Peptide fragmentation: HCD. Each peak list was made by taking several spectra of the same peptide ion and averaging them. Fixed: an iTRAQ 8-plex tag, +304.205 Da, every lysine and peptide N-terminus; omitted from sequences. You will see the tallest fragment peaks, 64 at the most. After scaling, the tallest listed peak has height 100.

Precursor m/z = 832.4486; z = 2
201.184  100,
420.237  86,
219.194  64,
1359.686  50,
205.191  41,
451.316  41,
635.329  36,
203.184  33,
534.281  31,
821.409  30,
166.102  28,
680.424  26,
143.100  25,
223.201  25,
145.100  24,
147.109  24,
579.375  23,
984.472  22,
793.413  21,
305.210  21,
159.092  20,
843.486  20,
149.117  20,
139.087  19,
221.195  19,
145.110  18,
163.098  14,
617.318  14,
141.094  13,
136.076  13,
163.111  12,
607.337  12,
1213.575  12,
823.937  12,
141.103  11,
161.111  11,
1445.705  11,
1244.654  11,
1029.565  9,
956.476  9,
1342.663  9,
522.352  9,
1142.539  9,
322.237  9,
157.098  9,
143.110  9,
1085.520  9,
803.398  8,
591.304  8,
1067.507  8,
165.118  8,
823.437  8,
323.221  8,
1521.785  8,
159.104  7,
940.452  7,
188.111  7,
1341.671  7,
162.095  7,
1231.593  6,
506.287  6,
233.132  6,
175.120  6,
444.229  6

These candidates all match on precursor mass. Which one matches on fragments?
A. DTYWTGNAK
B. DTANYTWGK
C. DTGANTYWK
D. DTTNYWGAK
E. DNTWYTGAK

DNTWYTGAK, candidate E. Matched b and y ions: 6 for A, 4 for B, 4 for C, 8 for D and 15 for E.

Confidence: 0.99
Fragment annotation: 451.32 (y1 +K) | 522.35 (y2 +A) | 579.38 (y3 +G) | 680.42 (y4 +T) | 843.49 (y5 +Y) | 1029.57 (y6 +W) | 1244.65 (y8 +NT) | 420.24 (b1 +D) | 534.28 (b2 +N) | 635.33 (b3 +T) | 821.41 (b4 +W) | 984.47 (b5 +Y) | 1085.52 (b6 +T) | 1142.54 (b7 +G) | 1213.58 (b8 +A) | 617.32 (b3-18) | 803.40 (b4-18) | 1067.51 (b6-18) | 506.29 (a2) | 607.34 (a3) | 793.41 (a4) | 956.48 (a5) | 823.44 (parent-18(2+)) | 823.94 (parent-17(2+)) | 136.08 (imm Y) | 159.09 (imm W) | 305.21 (whole tag)